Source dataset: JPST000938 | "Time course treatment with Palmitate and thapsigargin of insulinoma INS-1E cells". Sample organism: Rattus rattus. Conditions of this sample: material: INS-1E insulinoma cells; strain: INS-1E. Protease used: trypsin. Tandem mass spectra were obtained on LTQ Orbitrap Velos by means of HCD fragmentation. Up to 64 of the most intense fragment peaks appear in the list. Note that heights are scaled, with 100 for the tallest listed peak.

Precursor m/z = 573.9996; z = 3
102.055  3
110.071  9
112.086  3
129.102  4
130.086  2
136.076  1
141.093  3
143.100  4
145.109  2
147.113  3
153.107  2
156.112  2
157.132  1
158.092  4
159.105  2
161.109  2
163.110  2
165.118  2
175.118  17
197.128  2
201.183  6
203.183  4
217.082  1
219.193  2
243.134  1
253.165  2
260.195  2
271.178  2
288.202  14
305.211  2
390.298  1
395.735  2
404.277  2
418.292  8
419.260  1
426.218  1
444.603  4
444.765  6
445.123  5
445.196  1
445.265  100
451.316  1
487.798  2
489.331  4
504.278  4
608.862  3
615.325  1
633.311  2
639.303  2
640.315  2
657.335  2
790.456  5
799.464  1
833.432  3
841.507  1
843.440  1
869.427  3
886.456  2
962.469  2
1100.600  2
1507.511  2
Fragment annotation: 102.06 immonium E, 112.09 immonium R-NH3, 158.09 y(1)-NH3, 175.12 y(1), 271.18 y(2)-NH3, 288.20 y(2), 305.21 whole tag, 390.30 a(1), 418.29 b(1), 487.80 b(6)^2, 489.33 b(2), 504.28 y(4), 608.86 b(8)^2, 633.31 y(5), 833.43 y(7), 962.47 y(8)
Peptide candidates:
1. (itraq8)-LAIRESIESEIR (99%)
Mods: an iTRAQ 8-plex tag on the N-terminus
Elemental formula: C67[13C]7H130N21[15N]O24
Share of listed intensity explained: 26%
Bond coverage: 9 of 11
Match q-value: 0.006
Order not shown by the fragments: I3-R4, S9-E10